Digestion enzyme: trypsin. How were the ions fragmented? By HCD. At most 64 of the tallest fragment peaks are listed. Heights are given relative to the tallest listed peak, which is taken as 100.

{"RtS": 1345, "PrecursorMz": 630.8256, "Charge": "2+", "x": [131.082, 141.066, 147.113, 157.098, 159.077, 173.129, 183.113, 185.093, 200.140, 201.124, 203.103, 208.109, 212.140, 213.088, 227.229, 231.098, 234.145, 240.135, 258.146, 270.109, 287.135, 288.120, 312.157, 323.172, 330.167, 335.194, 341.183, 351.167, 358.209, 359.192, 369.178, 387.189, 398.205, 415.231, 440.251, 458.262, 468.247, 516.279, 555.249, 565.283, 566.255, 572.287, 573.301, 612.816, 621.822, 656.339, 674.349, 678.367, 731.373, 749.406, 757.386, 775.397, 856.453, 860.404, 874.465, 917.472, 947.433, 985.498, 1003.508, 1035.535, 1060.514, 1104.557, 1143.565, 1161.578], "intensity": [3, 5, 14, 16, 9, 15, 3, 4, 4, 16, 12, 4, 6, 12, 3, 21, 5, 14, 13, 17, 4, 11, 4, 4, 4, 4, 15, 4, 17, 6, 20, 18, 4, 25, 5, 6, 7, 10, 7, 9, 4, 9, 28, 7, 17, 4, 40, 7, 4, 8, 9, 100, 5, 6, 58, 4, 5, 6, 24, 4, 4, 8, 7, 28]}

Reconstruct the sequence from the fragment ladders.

The neutral mass calculated from the precursor m/z 630.8256 and charge 2+ is 1259.637 Da.

Starting from water plus a proton (19.018), the y series reads from the C-terminus:
y1 147.113: +128.095 = K
y3 358.209: +211.096 = perhaps N + P (order unknown)
y4 415.231: +57.022 = G
y5 516.279: +101.048 = T
y6 573.301: +57.022 = G
y7 674.349: +101.048 = T
y8 775.397: +101.048 = T
y9 874.465: +99.068 = V
y10 1003.508: +129.043 = E
y11 1104.557: +101.049 = T
y12 1161.578: +57.021 = G
Taking the last y ion from MH+ leaves 99.07 = V

b-ion ladder, read starting at the N-terminus, from a single proton (1.007):
b(n) 157.098: +156.091 = perhaps R, or G + V (order unknown)
b(n) 258.146: +101.048 = T
b(n) 387.189: +129.043 = E

From these steps alone: VGTEVTTGTG<gap 211.096>K.

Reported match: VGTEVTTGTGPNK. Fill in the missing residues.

Gap 211.096 -> PN (211.096)
The whole peptide comes to 1259.636 Da, against 1259.637 measured.

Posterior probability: 0.99
Assigned peaks: internal-GT-28 at 131.082 | internal-GT-18 at 141.066 | y1 at 147.113 | b2 at 157.098 | internal-GT at 159.077 | internal-VT-28 at 173.129 | internal-VT-18 at 183.113 | internal-TT-18 at 185.093 | internal-VT at 201.124 | internal-TT at 203.103 | internal-TE-18 at 213.088 | internal-TE at 231.098 | b3-18 at 240.135 | b3 at 258.146 | internal-GTE-18 at 270.109 | internal-GTE at 288.120 | internal-TEV-18 at 312.157 | internal-TEV at 330.167 | y3-17 at 341.183 | y3 at 358.209 | a4 at 359.192 | b4-18 at 369.178 | b4 at 387.189 | y4-17 at 398.205 | y4 at 415.231 | b5-18 at 468.247 | y5 at 516.279 | y12-18^2+ at 572.287 | y6 at 573.301 | precursor-18^2+ at 621.822 | y7-18 at 656.339 | y7 at 674.349 | y8-18 at 757.386 | y8 at 775.397 | y9-18 at 856.453 | y9 at 874.465 | y10-18 at 985.498 | y10 at 1003.508 | y11 at 1104.557 | y12-18 at 1143.565 | y12 at 1161.578
Looks chimeric with: QPTGQAITETSK [z=2] - y2 at 234.145 | y3 at 335.194 | y5 at 565.283 | y6 at 678.367 | y7 at 749.406 | y10 at 1035.535